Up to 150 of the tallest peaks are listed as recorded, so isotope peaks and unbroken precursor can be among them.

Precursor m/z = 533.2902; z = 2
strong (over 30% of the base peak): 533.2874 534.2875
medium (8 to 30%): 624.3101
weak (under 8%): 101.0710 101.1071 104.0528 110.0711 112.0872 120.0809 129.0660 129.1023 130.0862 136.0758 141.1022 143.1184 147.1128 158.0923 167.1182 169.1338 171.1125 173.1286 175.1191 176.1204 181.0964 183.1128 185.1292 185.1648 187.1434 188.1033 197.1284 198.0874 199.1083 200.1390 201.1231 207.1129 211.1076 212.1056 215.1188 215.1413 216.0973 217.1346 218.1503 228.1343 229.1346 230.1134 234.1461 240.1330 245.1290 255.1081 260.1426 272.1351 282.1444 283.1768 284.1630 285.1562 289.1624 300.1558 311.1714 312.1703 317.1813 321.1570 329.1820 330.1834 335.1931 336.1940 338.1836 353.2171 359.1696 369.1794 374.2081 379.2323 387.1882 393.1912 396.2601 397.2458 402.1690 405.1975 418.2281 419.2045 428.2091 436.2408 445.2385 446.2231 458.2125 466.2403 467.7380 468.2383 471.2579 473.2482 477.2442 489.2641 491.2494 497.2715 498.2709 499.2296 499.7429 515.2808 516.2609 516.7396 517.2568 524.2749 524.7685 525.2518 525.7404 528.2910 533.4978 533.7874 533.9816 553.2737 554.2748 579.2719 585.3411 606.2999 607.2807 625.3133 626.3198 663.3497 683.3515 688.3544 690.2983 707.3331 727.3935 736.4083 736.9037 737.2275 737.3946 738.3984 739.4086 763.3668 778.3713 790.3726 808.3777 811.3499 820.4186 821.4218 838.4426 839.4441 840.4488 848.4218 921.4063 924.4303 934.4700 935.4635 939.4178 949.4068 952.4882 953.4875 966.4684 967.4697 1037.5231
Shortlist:
#1 LNTIASQYR (firm)
PTMs: none; Molecular formula: C46H76N14O15; Calculated mass: 1064.5615 Da; Intensity explained: 60%; Backbone bonds with an ion: 8 of 8; Residues whose order the peaks leave open: none
Fragment annotation:
- 101.0710: immonium Q
- 112.0872: immonium R-NH3
- 136.0758: immonium Y
- 158.0923: y1-NH3
- 175.1191: y1
- 176.1204: y1 13C
- 185.1292: internal IA
- 187.1434: internal TI-CO
- 188.1033: internal NT-CO
- 197.1284: internal TI-H2O
- 198.0874: internal NT-H2O
- 200.1390: a2
- 211.1076: b2-NH3
- 215.1413: internal TI
- 216.0973: internal NT
- 228.1343: b2
- 311.1714: b3-H2O
- 321.1570: y2-NH3
- 329.1820: b3
- 330.1834: b3 13C
- 338.1836: y2
- 466.2403: y3
- 467.7380: y8-H2O++
- 468.2383: y8-H2O++ 13C
- 533.2874: precursor++
- 533.7874: precursor++ 13C
- 553.2737: y4
- 554.2748: y4 13C
- 606.2999: y5-H2O
- 607.2807: y5-NH3
- 624.3101: y5
- 625.3133: y5 13C
- 626.3198: y5 13C2
- 737.3946: y6
- 738.3984: y6 13C
- 739.4086: y6 13C2
- 838.4426: y7
- 839.4441: y7 13C
- 840.4488: y7 13C2
- 934.4700: y8-H2O
- 935.4635: y8-NH3
- 952.4882: y8
- 953.4875: y8 13C
Probably co-isolated: KMTQWSMR [z=2] - b2 260.1426, y3 393.1912, y4 579.2719, y5 707.3331, y6 808.3777, y7 939.4178

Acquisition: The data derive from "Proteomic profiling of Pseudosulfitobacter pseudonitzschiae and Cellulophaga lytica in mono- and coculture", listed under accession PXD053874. The study's record names Cellulophaga lytica and Pseudosulfitobacter pseudonitzschiae. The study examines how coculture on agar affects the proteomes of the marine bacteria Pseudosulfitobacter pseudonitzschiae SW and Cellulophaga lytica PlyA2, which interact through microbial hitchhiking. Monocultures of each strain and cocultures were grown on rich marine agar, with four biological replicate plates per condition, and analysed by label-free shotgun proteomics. Sample conditions: material: cells from agar colonies; medium: RMAR agar (1.2% agar). Proteins were digested with trypsin. Mass spectrometer Orbitrap Exploris 480, fragmentation HCD.